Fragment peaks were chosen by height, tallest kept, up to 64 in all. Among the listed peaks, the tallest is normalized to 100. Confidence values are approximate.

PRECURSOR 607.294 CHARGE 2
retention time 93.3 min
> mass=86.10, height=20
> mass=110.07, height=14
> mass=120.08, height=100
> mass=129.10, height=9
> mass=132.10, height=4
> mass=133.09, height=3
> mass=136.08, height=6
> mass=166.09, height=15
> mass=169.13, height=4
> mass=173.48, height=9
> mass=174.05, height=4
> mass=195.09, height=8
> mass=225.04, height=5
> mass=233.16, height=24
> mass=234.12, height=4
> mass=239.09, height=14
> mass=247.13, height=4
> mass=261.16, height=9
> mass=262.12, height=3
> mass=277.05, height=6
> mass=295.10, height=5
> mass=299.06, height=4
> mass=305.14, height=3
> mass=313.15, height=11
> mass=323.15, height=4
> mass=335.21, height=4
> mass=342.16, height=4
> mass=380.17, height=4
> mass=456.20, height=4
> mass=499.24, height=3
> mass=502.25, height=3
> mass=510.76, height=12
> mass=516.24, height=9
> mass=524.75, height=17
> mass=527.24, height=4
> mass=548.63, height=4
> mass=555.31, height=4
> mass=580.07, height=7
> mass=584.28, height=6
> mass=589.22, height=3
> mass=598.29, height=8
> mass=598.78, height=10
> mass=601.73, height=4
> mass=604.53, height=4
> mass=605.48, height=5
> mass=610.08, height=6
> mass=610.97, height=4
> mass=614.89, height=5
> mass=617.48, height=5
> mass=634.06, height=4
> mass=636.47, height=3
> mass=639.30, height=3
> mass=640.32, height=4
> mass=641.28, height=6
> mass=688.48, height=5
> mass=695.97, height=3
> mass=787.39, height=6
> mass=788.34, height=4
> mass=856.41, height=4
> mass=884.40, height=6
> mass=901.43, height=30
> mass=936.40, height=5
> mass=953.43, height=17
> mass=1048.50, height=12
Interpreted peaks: 166.09 is y1 +F, 313.15 is y2 +F, 953.43 is y8, 261.16 is b2 +FL, 640.32 is b6, 787.39 is b7 +F, 901.43 is b8 +N, 1048.50 is b9 +F, 524.75 is b9^2+, 936.40 is y8-17, 884.40 is b8-17, 516.24 is b9-17^2+, 233.16 is a2, 598.29 is parent-18^2+, 598.78 is parent-17^2+, 195.09 is internal-HG, 234.12 is internal-FN-28, 262.12 is internal-FN, 323.15 is internal-GQH, 342.16 is internal-HGF, 380.17 is internal-GQHG, 456.20 is internal-HGFN, 86.10 is imm L/I, 110.07 is imm H, 120.08 is imm F
Sequences that fit:
- FLGQHGFNFF (99%)
Modified residues: none
Calculated mass: 1212.5716 Da
Share of listed intensity explained: 64%
Bond coverage: 5 of 9
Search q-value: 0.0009
Measured neutral mass: 1212.573 Da
Residues the ladder does not order: F1-L2, G3-G6

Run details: The sample is from Homo sapiens. Sample details: run type: fraction series; strain: SK-N-MC expressing HLA-A*02:01; material: cells; health: Ewing sarcoma; treatment: interferon gamma; dose: 100 IU/mL; time: 24 h; extract: HLA class I peptides (bb7.2 immunoprecipitation); fraction: 1. Was there a digestion step? No, the peptides were measured without protease treatment. Acquisition details: instrument Orbitrap Fusion, fragmentation HCD.